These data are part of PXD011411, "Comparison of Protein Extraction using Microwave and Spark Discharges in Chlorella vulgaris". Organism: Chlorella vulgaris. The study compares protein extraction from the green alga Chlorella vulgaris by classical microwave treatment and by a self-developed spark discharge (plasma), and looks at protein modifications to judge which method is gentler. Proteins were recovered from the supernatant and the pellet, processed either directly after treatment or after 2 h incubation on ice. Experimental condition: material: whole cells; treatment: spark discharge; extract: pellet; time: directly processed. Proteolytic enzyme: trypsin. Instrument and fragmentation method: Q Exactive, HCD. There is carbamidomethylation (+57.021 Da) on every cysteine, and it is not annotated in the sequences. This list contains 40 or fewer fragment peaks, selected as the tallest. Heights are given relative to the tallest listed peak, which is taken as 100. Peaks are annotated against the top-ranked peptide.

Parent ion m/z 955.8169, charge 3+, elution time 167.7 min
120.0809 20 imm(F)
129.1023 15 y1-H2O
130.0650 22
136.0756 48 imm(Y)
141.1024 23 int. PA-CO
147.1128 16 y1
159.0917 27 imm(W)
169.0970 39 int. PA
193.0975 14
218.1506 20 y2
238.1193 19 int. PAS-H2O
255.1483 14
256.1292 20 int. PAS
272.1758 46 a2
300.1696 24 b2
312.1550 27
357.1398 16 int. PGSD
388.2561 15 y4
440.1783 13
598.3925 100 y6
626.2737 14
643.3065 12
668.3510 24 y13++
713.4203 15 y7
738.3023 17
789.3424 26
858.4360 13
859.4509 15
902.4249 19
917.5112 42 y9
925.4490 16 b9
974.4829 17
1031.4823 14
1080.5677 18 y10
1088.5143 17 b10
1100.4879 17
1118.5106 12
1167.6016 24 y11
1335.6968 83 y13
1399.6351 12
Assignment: WLPGSDTPAYLESLPASYGFDPLGLAK - fairly high
Mass error: +0.6 ppm | Explained intensity: 71% | Backbone bonds with an ion: 12 of 26 | Observed mass: 2864.429 Da | Termini: one end was not made by the enzyme